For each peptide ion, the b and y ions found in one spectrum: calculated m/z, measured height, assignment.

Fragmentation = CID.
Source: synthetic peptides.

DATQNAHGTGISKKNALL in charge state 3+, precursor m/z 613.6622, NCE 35
> 826.958 | 1.00 y16^2+
> 712.404 | 0.94 y14^2+
> 776.434 | 0.58 y15^2+
> 655.383 | 0.35 y13^2+
> 558.361 | 0.32 y5
> 797.900 | 0.23 b16^2+
> 854.442 | 0.18 b17^2+
> 773.488 | 0.15 y7
> 601.258 | 0.12 b6
> 533.749 | 0.11 b11^2+
> 530.221 | 0.09 b5
> 762.382 | 0.08 b15^2+
> 577.265 | 0.08 b12^2+
> 472.300 | 0.08 y9^2+
> 738.317 | 0.07 b7
> 862.476 | 0.07 y17^2+
> 522.824 | 0.07 y10^2+
> 619.864 | 0.07 y12^2+
> 686.456 | 0.07 y6
> 705.360 | 0.06 b14^2+
> 288.119 | 0.06 b3
> 398.173 | 0.06 b8^2+
> 387.248 | 0.06 y7^2+
> 795.338 | 0.05 b8
> 245.186 | 0.05 y2
> 953.407 | 0.05 b10
> 187.071 | 0.05 b2
> 477.207 | 0.03 b10^2+
> 443.790 | 0.03 y8^2+
> 416.178 | 0.03 b4
> 1066.491 | 0.03 b11
> 943.594 | 0.03 y9
> 1101.663 | 0.02 y11
> 886.572 | 0.02 y8
> 896.386 | 0.02 b9
> 430.266 | 0.02 y4
> 641.313 | 0.02 b13^2+
> 316.223 | 0.01 y3
> 1044.641 | 0.01 y10
> 1153.523 | 0.01 b12
> 1281.618 | 0.01 b13
> 1409.713 | 0.01 b14
> 1238.722 | 0.01 y12

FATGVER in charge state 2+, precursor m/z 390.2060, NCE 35
> 561.299 | 1.00 y5
> 219.113 | 0.44 b2
> 460.251 | 0.16 y4
> 320.160 | 0.13 b3
> 632.336 | 0.06 y6
> 281.153 | 0.05 y5^2+
> 304.162 | 0.04 y2
> 403.230 | 0.04 y3
> 175.119 | 0.04 y1
> 476.250 | 0.03 b5
> 377.182 | 0.03 b4
> 605.293 | 0.01 b6
> 316.672 | 0.01 y6^2+

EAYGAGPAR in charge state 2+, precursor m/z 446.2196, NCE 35
> 400.230 | 1.00 y4
> 346.180 | 0.40 y7^2+
> 528.289 | 0.26 y6
> 471.267 | 0.14 y5
> 343.209 | 0.13 y3
> 691.352 | 0.11 y7
> 492.209 | 0.08 b5
> 201.087 | 0.04 b2
> 364.150 | 0.04 b3
> 175.119 | 0.02 y1
> 421.172 | 0.02 b4
> 549.230 | 0.01 b6
> 246.156 | 0.01 y2
> 264.648 | 0.01 y6^2+
> 717.320 | 0.01 b8
> 381.698 | 0.01 y8^2+
> 762.389 | 0.01 y8
> 236.137 | 0.01 y5^2+
> 646.283 | 0.01 b7

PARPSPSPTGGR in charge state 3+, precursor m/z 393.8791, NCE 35
> 347.188 | 1.00 b7^2+
> 487.262 | 0.57 y5
> 244.135 | 0.56 y5^2+
> 693.368 | 0.27 b7
> 289.162 | 0.20 y3
> 509.283 | 0.12 b5
> 303.672 | 0.10 b6^2+
> 446.238 | 0.08 b9^2+
> 541.789 | 0.07 y11^2+
> 390.210 | 0.06 y4
> 574.294 | 0.05 y6
> 336.177 | 0.05 y7^2+
> 325.198 | 0.05 b3
> 506.270 | 0.04 y10^2+
> 255.145 | 0.04 b5^2+
> 175.119 | 0.01 y1
> 422.251 | 0.01 b4
> 606.336 | 0.01 b6
> 428.220 | 0.01 y9^2+
> 232.140 | 0.01 y2
> 474.749 | 0.01 b10^2+
> 671.347 | 0.01 y7
> 211.629 | 0.01 b4^2+
> 169.097 | 0.01 b2
> 195.608 | 0.01 y4^2+
> 503.259 | 0.01 b11^2+
> 758.379 | 0.01 y8
> 855.432 | 0.01 y9

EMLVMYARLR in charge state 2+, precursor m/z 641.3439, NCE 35
> 576.823 | 1.00 y9^2+
> 809.445 | 0.28 y6
> 1107.569 | 0.27 b9
> 511.302 | 0.23 y8^2+
> 261.090 | 0.20 b2
> 678.405 | 0.18 y5
> 374.174 | 0.17 b3
> 908.513 | 0.14 y7
> 994.485 | 0.14 b8
> 405.226 | 0.11 y6^2+
> 473.243 | 0.10 b4
> 515.341 | 0.10 y4
> 454.760 | 0.08 y7^2+
> 288.203 | 0.08 y2
> 767.347 | 0.08 b6
> 604.283 | 0.07 b5
> 1021.598 | 0.06 y8
> 444.304 | 0.03 y3
> 339.706 | 0.03 y5^2+
> 838.384 | 0.02 b7
> 554.288 | 0.02 b9^2+
> 1152.638 | 0.01 y9

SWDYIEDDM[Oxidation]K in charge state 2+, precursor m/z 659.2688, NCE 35
> 1044.419 | 1.00 y8
> 766.329 | 0.48 y6
> 929.392 | 0.42 y7
> 524.202 | 0.35 y4
> 274.119 | 0.30 b2
> 389.146 | 0.29 b3
> 653.245 | 0.29 y5
> 552.209 | 0.22 b4
> 794.336 | 0.10 b6
> 409.175 | 0.09 y3
> 294.148 | 0.08 y2
> 1024.389 | 0.07 b8
> 909.362 | 0.06 b7
> 665.293 | 0.05 b5
> 1171.425 | 0.05 b9
> 615.753 | 0.04 y9^2+
> 522.713 | 0.01 y8^2+
> 327.126 | 0.01 y5^2+

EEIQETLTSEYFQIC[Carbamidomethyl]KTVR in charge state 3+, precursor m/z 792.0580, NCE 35
> 937.969 | 1.00 y15^2+
> 873.448 | 0.89 y14^2+
> 1001.999 | 0.66 y16^2+
> 766.382 | 0.53 y12^2+
> 822.924 | 0.44 y13^2+
> 1058.541 | 0.26 y17^2+
> 715.858 | 0.24 y11^2+
> 663.361 | 0.13 y5
> 629.278 | 0.11 b5
> 672.342 | 0.10 y10^2+
> 1051.572 | 0.07 y8
> 944.457 | 0.07 b8
> 730.325 | 0.05 b6
> 526.289 | 0.04 y8^2+
> 776.445 | 0.04 y6
> 607.821 | 0.04 y9^2+
> 375.235 | 0.04 y3
> 1000.469 | 0.04 b16^2+
> 372.177 | 0.03 b3
> 1100.528 | 0.03 b18^2+
> 500.235 | 0.03 b4
> 843.409 | 0.03 b7
> 259.092 | 0.02 b2
> 904.503 | 0.02 y7
> 1323.595 | 0.02 b11
> 452.755 | 0.02 y7^2+
> 332.184 | 0.02 y5^2+
> 503.330 | 0.02 y4
> 1123.062 | 0.02 y18^2+
> 1050.993 | 0.02 b17^2+
> 1031.489 | 0.02 b9
> 1343.678 | 0.01 y10
> 274.187 | 0.01 y2
> 1214.635 | 0.01 y9
> 1160.532 | 0.01 b10

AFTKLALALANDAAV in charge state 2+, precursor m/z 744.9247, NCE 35
> 929.582 | 1.00 b9
> 816.498 | 0.60 b8
> 686.385 | 0.60 b14^2+
> 673.352 | 0.48 y7
> 560.267 | 0.45 y6
> 650.867 | 0.34 b13^2+
> 632.377 | 0.32 b6
> 857.473 | 0.27 y9
> 1000.619 | 0.27 b10
> 561.340 | 0.16 b5
> 1300.726 | 0.10 b13
> 615.348 | 0.09 b12^2+
> 489.230 | 0.07 y5
> 585.348 | 0.07 y12^2+
> 928.510 | 0.06 y10
> 635.872 | 0.06 y13^2+
> 1114.662 | 0.06 b11
> 1229.689 | 0.05 b12
> 709.406 | 0.04 y14^2+
> 1041.594 | 0.02 y11
> 448.255 | 0.02 b4
> 373.234 | 0.02 b7^2+
> 375.187 | 0.01 y4
> 557.835 | 0.01 b11^2+
> 1169.689 | 0.01 y12
> 320.160 | 0.01 b3
> 1270.737 | 0.01 y13
> 1371.763 | 0.01 b14
> 465.295 | 0.01 b9^2+
> 260.160 | 0.01 y3
> 745.461 | 0.01 b7
> 219.113 | 0.01 b2
> 744.389 | 0.01 y8